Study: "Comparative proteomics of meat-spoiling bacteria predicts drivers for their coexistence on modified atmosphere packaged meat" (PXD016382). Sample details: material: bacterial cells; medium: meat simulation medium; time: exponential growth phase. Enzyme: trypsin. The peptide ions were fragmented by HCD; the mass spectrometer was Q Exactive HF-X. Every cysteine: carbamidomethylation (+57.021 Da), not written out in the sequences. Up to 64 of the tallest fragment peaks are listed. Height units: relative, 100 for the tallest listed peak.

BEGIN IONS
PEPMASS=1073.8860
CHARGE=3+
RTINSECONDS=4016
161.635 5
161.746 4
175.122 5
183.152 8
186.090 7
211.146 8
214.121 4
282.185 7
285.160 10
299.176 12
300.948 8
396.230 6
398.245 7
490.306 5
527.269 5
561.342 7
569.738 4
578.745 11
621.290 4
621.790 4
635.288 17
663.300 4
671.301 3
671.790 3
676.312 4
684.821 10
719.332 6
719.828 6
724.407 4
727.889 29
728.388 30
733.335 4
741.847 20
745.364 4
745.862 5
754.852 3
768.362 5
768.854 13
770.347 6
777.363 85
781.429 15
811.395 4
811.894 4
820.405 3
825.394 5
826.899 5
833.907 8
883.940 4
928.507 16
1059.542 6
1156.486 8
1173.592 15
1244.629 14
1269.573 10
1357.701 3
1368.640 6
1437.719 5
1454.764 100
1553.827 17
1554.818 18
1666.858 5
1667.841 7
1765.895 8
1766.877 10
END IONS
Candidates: {"VEGM[+15.9949]EAHGNSQIVNAIVPLANMFGYATTLR": "99%"}
Modifications: oxidation on M4 | Chemical formula: C140H223N39O44S2 | Calculated monoisotopic mass: 3218.5853 Da | Precursor mass error: +15.8 ppm | Backbone bonds with an ion: 17 of 29 | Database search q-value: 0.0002 | Measured neutral mass: 3218.636 Da | Order not shown by the fragments: V1-Q11, T27-L29
Matched peaks: 175.12 [y1], 183.15 [internal PL-28], 186.09 [internal NA], 211.15 [internal PL], 214.12 [internal VN], 282.19 [internal PLA], 285.16 [internal VNA], 299.18 [internal NAI], 396.23 [internal PLAN], 398.25 [internal IVNA], 490.31 [y4], 527.27 [internal PLANM], 561.34 [y5], 569.74 [b11-18(2+)], 578.75 [b11(2+)], 635.29 [b12(2+)], 676.31 [b13-17(2+)], 684.82 [b13(2+)], 724.41 [y6], 727.89 [y13(2+)], 728.39 [y13(2+) iso1], 733.34 [b14-17(2+)], 741.85 [b14(2+)], 768.36 [b15-18(2+)], 768.85 [b15-17(2+)], 777.36 [b15(2+)], 781.43 [y7], 825.39 [b16-17(2+)], 833.91 [b16(2+)], 928.51 [y8], 1059.54 [y9], 1156.49 [b11], 1173.59 [y10], 1244.63 [y11], 1269.57 [b12], 1357.70 [y12], 1368.64 [b13], 1437.72 [y13-17], 1454.76 [y13], 1553.83 [y14], 1554.82 [y14 iso1], 1765.90 [b17]